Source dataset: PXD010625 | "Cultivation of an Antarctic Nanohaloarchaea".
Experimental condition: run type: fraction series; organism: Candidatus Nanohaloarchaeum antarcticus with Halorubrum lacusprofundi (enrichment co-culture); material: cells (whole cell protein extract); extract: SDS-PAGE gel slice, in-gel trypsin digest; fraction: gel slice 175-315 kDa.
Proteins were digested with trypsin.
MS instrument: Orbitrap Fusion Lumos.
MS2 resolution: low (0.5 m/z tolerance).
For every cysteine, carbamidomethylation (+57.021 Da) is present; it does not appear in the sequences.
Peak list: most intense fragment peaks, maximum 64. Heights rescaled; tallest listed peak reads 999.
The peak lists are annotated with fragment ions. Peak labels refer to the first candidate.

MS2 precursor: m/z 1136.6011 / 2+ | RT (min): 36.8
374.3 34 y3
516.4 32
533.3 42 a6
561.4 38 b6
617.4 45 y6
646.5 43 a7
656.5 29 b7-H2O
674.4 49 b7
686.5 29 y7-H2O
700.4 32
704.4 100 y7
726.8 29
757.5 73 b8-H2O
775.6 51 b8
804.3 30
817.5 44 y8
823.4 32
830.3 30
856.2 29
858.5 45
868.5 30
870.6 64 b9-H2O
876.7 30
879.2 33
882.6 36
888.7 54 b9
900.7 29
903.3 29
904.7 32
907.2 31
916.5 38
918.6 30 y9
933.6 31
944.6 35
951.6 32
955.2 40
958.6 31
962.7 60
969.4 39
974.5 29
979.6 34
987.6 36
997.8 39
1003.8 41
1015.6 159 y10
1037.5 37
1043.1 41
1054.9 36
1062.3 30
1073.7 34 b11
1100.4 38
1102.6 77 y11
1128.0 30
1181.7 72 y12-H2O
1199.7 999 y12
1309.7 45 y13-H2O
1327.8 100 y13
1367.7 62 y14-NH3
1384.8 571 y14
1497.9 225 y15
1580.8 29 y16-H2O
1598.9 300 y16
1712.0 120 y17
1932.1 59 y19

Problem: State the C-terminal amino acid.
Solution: It is arginine (R).

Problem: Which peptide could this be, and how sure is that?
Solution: AVGLGYLTLGQPSPTLSGGEAQR, probability 99%